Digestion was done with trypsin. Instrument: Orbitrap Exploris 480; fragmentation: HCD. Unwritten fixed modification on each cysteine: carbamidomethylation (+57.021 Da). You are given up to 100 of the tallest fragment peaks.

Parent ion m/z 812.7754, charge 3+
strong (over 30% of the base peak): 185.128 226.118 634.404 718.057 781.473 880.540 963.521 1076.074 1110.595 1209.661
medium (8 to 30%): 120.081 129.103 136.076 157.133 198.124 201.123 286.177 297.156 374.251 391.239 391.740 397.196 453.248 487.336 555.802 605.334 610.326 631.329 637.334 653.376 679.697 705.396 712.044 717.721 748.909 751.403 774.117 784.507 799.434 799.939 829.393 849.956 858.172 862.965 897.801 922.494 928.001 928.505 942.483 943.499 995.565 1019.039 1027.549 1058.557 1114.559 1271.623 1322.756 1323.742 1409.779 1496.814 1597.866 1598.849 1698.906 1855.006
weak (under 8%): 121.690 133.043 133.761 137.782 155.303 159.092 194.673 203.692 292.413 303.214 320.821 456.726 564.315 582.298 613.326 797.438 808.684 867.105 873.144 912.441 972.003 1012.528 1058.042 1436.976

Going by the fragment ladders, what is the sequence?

Since the precursor at m/z 812.7754 has charge 3+, its neutral mass is 2435.304 Da.

Reading the y ions from the C-terminus, with water plus a proton (19.018) as the start:
y2 303.214: +284.196 = possibly K + R
y3 374.251: +71.037 = A
y4 487.336: +113.085 = L/I
y5 634.404: +147.068 = F
y6 781.473: +147.069 = F
y7 880.540: +99.067 = V
y8 995.565: +115.025 = D
y9 1110.595: +115.030 = D
y10 1209.661: +99.066 = V
y11 1322.756: +113.095 = L/I
y12 1409.779: +87.023 = S
y13 1496.814: +87.035 = S
y14 1597.866: +101.052 = T
y15 1698.906: +101.040 = T
y? 1855.006: +156.100 = possibly R, or G + V
Final y -> MH+: 581.31 = an unread stretch

b ions read from the N-terminal end; the starting point is a proton (1.007):
b2 185.128: +184.121 = possibly A + L/I
b3 286.177: +101.049 = T
b? 1027.549: +741.372 = an unread stretch

b 286.177 plus y 1855.006 differs from the neutral mass plus two protons by 296.14 = an unread stretch

Result: [184.121 Da]T[296.14 Da][156.100 Da]TTSSLVDDVFFLA[284.196 Da], incomplete where a mass is shown. L = Leu or Ile.

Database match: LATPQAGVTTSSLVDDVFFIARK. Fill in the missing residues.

Gap 184.121 -> LA (184.121)
Gap 296.14 -> PQA (296.148)
Gap 156.100 -> GV (156.090)
Gap 284.196 -> RK (284.196)
Total: 2435.306 Da calculated, 2435.304 Da from the precursor.

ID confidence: confident, 99%
Fragment assignments: 120.081 (imm. F), 129.103 (y1-H2O), 157.133 (a2), 185.128 (b2), 198.124 (internal-PQ-CO), 201.123 (internal-VT), 226.118 (internal-PQ), 286.177 (b3), 297.156 (internal-PQA), 303.214 (y2), 374.251 (y3), 391.239 (y6^2+), 453.248 (internal-PQAGV), 487.336 (y4), 555.802 (y9^2+), 564.315 (b6-H2O), 605.334 (y10^2+), 634.404 (y5), 705.396 (y12^2+), 717.721 (y20^3+), 718.057 (y20^3+ M+1), 748.909 (y13^2+), 751.403 (y21^3+), 781.473 (y6), 799.434 (y14^2+), 799.939 (y14^2+ M+1), 849.956 (y15^2+), 880.540 (y7), 922.494 (b10-H2O), 928.001 (y17^2+), 963.521 (y18^2+), 995.565 (y8), 1019.039 (y19-NH3^2+), 1027.549 (b11), 1076.074 (y20^2+), 1110.595 (y9), 1209.661 (y10), 1322.756 (y11), 1409.779 (y12), 1496.814 (y13), 1597.866 (y14), 1698.906 (y15), 1855.006 (y17)